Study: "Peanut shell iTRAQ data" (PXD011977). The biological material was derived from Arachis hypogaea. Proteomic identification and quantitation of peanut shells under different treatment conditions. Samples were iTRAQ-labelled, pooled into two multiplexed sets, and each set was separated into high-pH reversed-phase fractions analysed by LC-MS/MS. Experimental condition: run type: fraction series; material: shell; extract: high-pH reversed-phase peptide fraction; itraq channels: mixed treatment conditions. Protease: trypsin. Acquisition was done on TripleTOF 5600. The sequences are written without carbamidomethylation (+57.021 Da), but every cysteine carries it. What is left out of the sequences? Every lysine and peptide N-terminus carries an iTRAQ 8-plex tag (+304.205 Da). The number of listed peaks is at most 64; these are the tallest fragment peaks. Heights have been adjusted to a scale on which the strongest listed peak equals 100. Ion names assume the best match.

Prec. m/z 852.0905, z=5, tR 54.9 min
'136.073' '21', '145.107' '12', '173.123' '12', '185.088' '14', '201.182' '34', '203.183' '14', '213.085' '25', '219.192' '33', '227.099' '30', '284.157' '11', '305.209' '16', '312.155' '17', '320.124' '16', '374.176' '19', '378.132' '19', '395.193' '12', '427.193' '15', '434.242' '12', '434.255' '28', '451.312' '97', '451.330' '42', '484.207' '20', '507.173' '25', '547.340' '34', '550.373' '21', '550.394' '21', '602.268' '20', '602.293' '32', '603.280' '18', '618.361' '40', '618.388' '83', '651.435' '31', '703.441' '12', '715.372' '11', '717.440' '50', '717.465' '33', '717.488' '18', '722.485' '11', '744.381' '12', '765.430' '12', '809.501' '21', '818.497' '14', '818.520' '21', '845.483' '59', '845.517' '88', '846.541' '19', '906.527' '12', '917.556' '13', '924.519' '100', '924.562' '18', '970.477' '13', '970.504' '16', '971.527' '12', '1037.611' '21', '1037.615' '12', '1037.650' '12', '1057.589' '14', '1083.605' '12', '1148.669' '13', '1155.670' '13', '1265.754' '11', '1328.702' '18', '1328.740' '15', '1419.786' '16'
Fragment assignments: y1 451.312; y2 550.394; y3 651.435; y4 722.485; y5 809.501; y6 924.519; y7 1037.615; y31⁵⁺ 765.430; b1 434.255; b2 547.340; b3 618.388; b4 717.440; b5 845.517; b7 1057.589; b10 1328.702; y6-H2O 906.527; b6-H2O 924.562; int. PD 213.085; int. PDV 312.155; int. DGF 320.124; int. PDVDG 484.207
Suggested sequence: ELAVQPDVDGFLVGGASLKPEFIDIIN[+0.9840]SATVK
Probability correct: 90%
Elemental formula: C173[13C]21H315N44[15N]3O58; Error: +9.4 ppm; Organism: Arachis hypogaea; Residues the ladder does not order: P6-D7, V8-G10, F11-I25